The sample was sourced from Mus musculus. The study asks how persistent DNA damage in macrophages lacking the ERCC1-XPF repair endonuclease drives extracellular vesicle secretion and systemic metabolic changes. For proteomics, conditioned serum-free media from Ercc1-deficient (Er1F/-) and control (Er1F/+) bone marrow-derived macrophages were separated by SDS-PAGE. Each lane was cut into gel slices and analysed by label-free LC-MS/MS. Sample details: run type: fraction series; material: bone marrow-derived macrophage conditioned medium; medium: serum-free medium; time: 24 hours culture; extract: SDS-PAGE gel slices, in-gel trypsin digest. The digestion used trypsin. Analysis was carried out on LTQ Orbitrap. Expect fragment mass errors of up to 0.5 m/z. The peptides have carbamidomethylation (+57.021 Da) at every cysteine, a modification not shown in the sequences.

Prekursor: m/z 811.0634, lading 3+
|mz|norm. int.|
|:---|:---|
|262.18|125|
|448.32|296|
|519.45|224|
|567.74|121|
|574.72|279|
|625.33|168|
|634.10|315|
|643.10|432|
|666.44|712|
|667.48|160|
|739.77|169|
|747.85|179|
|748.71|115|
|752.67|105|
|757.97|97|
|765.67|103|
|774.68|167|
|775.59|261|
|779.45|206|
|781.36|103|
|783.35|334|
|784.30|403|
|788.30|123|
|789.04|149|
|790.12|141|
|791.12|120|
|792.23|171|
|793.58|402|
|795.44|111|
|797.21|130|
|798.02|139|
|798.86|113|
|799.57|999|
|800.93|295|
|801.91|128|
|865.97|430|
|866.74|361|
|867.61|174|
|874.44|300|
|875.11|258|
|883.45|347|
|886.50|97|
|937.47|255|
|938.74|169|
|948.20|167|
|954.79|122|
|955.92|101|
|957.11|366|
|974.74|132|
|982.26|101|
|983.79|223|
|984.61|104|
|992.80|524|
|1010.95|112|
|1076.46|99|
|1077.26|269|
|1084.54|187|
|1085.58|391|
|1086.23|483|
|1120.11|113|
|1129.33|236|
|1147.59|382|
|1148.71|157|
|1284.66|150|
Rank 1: M(ox)YQKGQETSTNPIASIFAWSR, secure
Calculated mass: 2430.1638 Da | Error: +1.9 ppm | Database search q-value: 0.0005 | Protein: Isocitrate dehydrogenase [NADP] cytoplasmic (Idh1, O88844) | Residues: 318-338 | Protein's organism: Mus musculus | Precursor neutral mass: 2430.168 Da
Peak assignments: 262.18 -> y2; 448.32 -> y3; 519.45 -> y4; 574.72 -> y10++; 634.10 -> b11-H2O++; 643.10 -> b11++; 666.44 -> y5; 667.48 -> y5 iso1; 747.85 -> b13++; 774.68 -> b14-H2O++; 779.45 -> y6; 783.35 -> b14++; 883.45 -> b16++; 937.47 -> y8; 948.20 -> b17-H2O++; 957.11 -> b17++; 983.79 -> b18-H2O++; 992.80 -> b18++; 1085.58 -> b19++; 1120.11 -> b20-H2O++; 1129.33 -> b20++; 1147.59 -> y10; 1148.71 -> y10 iso1; 1284.66 -> b11